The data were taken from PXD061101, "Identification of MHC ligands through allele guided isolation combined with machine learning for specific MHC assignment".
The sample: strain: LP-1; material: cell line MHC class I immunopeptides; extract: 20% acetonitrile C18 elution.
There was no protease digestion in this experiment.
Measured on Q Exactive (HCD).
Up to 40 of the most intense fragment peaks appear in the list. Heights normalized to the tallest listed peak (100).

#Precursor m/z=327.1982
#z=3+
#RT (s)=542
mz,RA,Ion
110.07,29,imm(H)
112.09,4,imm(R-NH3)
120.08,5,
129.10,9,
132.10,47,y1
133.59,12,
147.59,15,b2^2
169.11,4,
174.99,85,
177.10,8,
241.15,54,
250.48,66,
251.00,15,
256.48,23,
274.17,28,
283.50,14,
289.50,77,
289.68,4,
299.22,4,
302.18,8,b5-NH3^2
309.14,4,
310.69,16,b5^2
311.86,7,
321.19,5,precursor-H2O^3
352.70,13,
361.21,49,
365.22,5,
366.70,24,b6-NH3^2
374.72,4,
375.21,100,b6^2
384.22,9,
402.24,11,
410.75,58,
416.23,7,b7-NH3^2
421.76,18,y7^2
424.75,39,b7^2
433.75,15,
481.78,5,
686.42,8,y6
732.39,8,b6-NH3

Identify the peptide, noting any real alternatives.
HRAVREVL
P(correct): 0.99

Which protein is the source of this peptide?
FERM domain-containing protein 8 (FRMD8, Q9BZ67), residues 58 to 65.

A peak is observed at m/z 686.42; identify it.
Peak m/z 686.42 -> y6: the last 6 residues (AVREVL), charge 1+.

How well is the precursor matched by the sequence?
A theoretical m/z of 327.1980 puts the error at +0.5 ppm.

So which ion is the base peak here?
Ion: b6^2. m/z: 375.21. Corresponds to the first 6 residues (HRAVRE), charge 2+.